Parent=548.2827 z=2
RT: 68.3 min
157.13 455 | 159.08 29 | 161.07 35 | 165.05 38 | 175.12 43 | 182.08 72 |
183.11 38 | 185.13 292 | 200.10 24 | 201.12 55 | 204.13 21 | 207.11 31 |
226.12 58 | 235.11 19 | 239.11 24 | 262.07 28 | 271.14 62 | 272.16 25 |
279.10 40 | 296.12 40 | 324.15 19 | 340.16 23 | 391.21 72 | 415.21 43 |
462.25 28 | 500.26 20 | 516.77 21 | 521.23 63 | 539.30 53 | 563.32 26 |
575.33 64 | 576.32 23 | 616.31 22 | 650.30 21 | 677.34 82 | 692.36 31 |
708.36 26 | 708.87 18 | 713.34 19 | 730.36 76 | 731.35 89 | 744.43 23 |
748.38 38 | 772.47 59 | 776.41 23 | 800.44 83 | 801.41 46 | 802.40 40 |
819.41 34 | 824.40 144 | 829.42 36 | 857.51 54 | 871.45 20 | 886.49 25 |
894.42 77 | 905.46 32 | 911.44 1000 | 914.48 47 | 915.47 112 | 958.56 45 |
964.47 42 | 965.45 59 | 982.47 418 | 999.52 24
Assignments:
175.12,y1
819.41,y7
677.34,b6
824.40,b7
801.41,y7-H2O
802.40,y7-NH3
914.48,y8-H2O
915.47,y8-NH3
Suggested sequence: YIGTQNFPR
Assignment confidence: 0.85
Calculated monoisotopic mass: 1094.5509 Da | Precursor error: -0.0 ppm | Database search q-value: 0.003 | Organism: Aquifex aeolicus | Order not fixed by the main ion series: Y1-I2, G3-N6

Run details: The sample was obtained from Aquifex aeolicus. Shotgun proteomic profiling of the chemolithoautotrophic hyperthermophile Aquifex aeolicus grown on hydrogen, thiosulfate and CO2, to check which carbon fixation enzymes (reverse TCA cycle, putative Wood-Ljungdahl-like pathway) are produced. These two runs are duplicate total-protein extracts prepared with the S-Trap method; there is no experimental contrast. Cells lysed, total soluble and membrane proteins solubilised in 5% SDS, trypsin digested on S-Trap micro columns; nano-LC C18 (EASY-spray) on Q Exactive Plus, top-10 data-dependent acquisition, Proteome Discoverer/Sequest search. Conditions of this sample: strain: VF5; material: cells; medium: SME mineral medium with thiosulfate under H2/CO2; time: late exponential phase; extract: total protein extract (5% SDS), S-Trap digestion. Peptides were generated by digestion with trypsin. Which fragmentation method? HCD.